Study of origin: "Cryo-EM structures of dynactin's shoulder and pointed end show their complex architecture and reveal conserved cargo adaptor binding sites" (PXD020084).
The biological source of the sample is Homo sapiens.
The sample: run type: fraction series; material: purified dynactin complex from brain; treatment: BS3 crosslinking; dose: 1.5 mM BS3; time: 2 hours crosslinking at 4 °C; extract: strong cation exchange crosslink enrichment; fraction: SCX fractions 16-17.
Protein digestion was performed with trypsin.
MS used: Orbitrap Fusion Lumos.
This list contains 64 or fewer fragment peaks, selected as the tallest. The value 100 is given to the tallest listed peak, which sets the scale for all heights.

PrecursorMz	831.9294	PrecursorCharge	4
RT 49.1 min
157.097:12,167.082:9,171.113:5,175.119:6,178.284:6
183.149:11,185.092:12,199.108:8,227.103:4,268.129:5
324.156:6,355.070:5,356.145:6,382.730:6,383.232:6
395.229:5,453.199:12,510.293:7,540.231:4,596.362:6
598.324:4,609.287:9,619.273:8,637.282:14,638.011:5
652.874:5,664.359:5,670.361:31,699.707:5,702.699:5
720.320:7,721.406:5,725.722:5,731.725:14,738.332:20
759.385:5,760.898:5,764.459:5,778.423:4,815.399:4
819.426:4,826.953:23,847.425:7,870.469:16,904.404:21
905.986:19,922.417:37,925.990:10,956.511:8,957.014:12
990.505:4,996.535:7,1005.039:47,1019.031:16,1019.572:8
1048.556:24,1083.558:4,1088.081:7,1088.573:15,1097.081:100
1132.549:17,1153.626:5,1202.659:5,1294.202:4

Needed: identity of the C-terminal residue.
Arginine, written R.

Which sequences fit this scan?
TPSPPEEPSPLPSPTASPNHTLAPASPAPARPR (confident)

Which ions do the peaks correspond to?
1097.081 -> y22²⁺, 1005.039 -> y20²⁺, 922.417 -> b9, 670.361 -> y20³⁺, 1048.556 -> y21²⁺, 826.953 -> y16²⁺, 904.404 -> b9-H2O, 738.332 -> b7, 905.986 -> y18²⁺, 1132.549 -> b11, 870.469 -> y17²⁺, 1088.573 -> y22-NH3²⁺, 637.282 -> internal PSPPEE, 731.725 -> y22³⁺, 453.199 -> internal PPEE, 957.014 -> y19²⁺ isotope, 185.092 -> internal PS, 157.097 -> internal PS-CO, 167.082 -> internal PS-H2O, 609.287 -> b6, 956.511 -> y19²⁺, 199.108 -> b2, 1019.572 -> y10, 720.320 -> b7-H2O, 1088.081 -> y22-H2O²⁺, 510.293 -> y10²⁺, 356.145 -> internal PEE, 383.232 -> internal TLAP, 175.119 -> y1, 382.730 -> y7²⁺, 324.156 -> internal PPE, 596.362 -> y5, 721.406 -> y14²⁺, 171.113 -> a2, 268.129 -> b3-H2O, 764.459 -> y7, 638.011 -> y19³⁺, 395.229 -> internal PSPL, 1153.626 -> y23²⁺, 652.874 -> y13²⁺, 1294.202 -> y26²⁺, 227.103 -> internal PE, 540.231 -> internal PEEPS, 778.423 -> y15²⁺

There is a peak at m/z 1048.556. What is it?
You are looking at y21²⁺ at m/z 1048.556, which corresponds to the last 21 residues (SPTASPNHTLAPASPAPARPR), charge 2+.

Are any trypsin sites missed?
No site was missed.

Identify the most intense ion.
That's y22²⁺ at m/z 1097.081, in other words the last 22 residues (PSPTASPNHTLAPASPAPARPR), charge 2+.

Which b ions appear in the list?
b2, b6, b7, b9 and b11.